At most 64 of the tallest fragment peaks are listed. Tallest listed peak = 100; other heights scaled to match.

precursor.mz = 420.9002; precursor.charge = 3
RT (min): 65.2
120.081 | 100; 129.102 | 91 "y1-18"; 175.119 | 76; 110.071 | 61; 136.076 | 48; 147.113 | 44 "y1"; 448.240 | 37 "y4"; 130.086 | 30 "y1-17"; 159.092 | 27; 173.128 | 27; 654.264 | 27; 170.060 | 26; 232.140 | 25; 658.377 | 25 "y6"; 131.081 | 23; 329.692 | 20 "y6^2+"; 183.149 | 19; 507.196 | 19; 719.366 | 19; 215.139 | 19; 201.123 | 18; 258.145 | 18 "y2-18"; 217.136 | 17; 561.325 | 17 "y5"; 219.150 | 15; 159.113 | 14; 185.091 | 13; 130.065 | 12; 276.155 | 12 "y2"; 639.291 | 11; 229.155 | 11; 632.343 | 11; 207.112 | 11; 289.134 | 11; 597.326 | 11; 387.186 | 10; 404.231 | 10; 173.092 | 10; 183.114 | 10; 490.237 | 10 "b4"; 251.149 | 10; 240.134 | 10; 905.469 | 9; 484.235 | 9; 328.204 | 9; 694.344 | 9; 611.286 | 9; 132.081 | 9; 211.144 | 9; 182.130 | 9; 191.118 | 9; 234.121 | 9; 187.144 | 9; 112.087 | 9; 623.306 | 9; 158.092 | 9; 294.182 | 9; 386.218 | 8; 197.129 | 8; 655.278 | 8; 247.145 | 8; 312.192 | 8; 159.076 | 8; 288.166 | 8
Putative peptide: MKETIPLTAEK (very high)
Modified residues: none
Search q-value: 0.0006
Source protein: G1/S-specific cyclin-D1 (Ccnd1, P25322)
Organism: Mus musculus
Observed mass: 1259.679 Da

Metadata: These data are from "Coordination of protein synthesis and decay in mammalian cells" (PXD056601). This sample is of Mus musculus origin. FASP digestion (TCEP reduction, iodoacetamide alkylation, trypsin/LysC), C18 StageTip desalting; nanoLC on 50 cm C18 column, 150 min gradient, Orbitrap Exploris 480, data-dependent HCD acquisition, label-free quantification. Proteolysis: trypsin. The fragmentation method was HCD, and the measurements were made on Orbitrap Exploris 480.